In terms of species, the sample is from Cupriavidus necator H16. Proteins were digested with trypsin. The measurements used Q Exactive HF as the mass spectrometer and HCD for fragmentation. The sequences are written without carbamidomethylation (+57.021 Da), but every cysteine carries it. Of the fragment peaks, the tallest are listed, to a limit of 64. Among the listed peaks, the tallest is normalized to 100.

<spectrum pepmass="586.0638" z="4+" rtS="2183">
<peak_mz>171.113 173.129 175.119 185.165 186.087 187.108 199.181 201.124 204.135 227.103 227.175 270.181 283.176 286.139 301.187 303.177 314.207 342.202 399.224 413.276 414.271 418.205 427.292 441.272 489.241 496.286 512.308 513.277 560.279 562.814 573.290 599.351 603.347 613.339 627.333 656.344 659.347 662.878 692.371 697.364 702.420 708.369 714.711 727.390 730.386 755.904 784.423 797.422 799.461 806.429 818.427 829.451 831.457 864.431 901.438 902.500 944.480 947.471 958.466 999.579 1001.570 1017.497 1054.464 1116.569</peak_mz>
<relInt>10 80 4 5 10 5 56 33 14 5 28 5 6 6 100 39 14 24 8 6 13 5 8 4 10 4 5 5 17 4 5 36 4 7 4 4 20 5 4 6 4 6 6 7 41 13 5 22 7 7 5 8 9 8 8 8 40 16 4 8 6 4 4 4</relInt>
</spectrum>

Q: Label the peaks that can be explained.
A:
y3 301.187
a2 173.129
internal-IL-28 199.181
y7 730.386
y6 599.351
b2 201.124
internal-IL 227.175
b16-18^2 797.422
y2 204.135
b3 314.207
b15^2 755.904
y4 414.271
internal-IG 171.113
internal-GQ 186.087
b10 999.579
b4 427.292
y18^2 901.438
b16^2 806.429
b14^2 727.390
b12^2 613.339
internal-VEG 286.139
y3-18 283.176
b13^2 662.878
internal-PE 227.103
y2-17 187.108
y10 1017.497
y11 1116.569

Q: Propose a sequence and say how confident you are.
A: TVILIGHAGHPEVEGTMGQIPGK
Confidence in the match: 99%
Also possible: none